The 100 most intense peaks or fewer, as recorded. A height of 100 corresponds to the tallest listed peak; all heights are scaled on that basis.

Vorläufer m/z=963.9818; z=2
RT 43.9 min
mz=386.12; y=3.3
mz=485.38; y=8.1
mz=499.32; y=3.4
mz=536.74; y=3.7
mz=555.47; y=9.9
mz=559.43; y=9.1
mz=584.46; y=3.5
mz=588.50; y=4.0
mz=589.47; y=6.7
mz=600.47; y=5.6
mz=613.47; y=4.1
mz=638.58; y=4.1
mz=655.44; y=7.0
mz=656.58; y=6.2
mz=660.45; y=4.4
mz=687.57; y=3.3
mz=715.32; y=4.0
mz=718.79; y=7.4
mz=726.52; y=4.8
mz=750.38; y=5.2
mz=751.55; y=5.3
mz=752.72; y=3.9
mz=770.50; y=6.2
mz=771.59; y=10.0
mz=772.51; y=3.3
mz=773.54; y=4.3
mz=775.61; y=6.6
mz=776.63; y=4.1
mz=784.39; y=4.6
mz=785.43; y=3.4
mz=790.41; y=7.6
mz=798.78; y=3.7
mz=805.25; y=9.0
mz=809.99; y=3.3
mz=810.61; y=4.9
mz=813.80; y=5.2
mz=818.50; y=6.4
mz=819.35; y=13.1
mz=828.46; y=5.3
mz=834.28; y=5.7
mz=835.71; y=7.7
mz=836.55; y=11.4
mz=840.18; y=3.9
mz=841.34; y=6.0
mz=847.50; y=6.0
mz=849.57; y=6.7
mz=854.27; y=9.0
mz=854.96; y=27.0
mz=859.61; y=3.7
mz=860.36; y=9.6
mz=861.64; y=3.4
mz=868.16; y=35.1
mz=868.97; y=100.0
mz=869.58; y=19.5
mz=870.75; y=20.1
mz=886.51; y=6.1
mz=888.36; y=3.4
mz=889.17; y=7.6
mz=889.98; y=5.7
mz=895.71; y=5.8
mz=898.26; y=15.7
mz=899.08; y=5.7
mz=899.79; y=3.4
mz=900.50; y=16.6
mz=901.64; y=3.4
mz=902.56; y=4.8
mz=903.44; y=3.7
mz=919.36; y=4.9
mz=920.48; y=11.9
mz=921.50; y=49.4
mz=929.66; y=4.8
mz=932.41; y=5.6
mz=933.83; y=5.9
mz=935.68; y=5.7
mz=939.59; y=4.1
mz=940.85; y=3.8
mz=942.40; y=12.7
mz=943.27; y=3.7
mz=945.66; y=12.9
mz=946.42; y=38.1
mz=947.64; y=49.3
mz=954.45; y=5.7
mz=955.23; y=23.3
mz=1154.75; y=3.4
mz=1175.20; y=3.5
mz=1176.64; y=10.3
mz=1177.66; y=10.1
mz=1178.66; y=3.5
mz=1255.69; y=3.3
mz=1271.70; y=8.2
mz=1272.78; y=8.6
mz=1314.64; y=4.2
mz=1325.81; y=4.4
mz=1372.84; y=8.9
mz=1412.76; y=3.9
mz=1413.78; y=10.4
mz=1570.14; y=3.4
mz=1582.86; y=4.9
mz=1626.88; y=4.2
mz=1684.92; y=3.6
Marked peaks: no ion series assigned
Best hit: not identified
Observed mass: 1925.949 Da

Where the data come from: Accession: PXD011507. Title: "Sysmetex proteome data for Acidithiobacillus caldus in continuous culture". This one is from Acidithiobacillus caldus. The sample: strain: DSM 8584; genome: GCF_000175575.2; setting: axenic continuous culture, 38 °C; medium: Mackintosh basal salt medium with 5 mM potassium tetrathionate, pH 2.0. enzyme=trypsin. MS2 spectra: CID, acquired on LTQ Orbitrap Elite. Expect fragment mass errors of up to 0.5 m/z.